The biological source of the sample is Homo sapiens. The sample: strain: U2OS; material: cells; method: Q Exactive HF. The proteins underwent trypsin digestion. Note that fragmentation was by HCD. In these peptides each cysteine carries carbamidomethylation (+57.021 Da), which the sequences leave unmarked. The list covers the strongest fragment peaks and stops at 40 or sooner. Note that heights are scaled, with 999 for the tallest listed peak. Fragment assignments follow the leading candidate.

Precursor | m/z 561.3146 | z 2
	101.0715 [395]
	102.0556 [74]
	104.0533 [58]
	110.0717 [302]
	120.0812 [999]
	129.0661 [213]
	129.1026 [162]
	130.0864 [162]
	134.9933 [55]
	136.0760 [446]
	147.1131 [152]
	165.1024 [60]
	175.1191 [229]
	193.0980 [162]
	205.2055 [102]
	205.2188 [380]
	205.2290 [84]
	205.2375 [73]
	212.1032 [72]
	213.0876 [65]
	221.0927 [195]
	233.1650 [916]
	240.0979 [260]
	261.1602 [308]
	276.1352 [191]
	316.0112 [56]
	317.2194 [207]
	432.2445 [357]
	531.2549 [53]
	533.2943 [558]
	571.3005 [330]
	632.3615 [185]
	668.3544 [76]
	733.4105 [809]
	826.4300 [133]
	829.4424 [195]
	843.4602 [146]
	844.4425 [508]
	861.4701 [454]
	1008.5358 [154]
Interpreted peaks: 147.1131 [y1]; 317.2194 [y3]; 432.2445 [y4]; 533.2943 [y5]; 632.3615 [y6]; 733.4105 [y7]; 861.4701 [y8]; 1008.5358 [y9]; 261.1602 [b2]; 129.1026 [y1-H2O]; 130.0864 [y1-NH3]; 843.4602 [y8-H2O]; 844.4425 [y8-NH3]; 233.1650 [a2]; 276.1352 [int FQ]; 101.0715 [imm. Q]; 120.0812 [imm. F]
Sequence: IFQTVTN[Deamidated]GLK
Reliability: 0.99
Other candidates: none
Formula: C51H84N12O16 | Theoretical neutral mass: 1120.6128 Da | Mass error: +1.6 ppm | Explained intensity: 64% | Bonds covered: 8 of 9 | Source protein: Mis18-binding protein 1 (MIS18BP1, Q6P0N0) | Location: 369-378 | Protein's organism: Homo sapiens | Observed mass: 1120.615 Da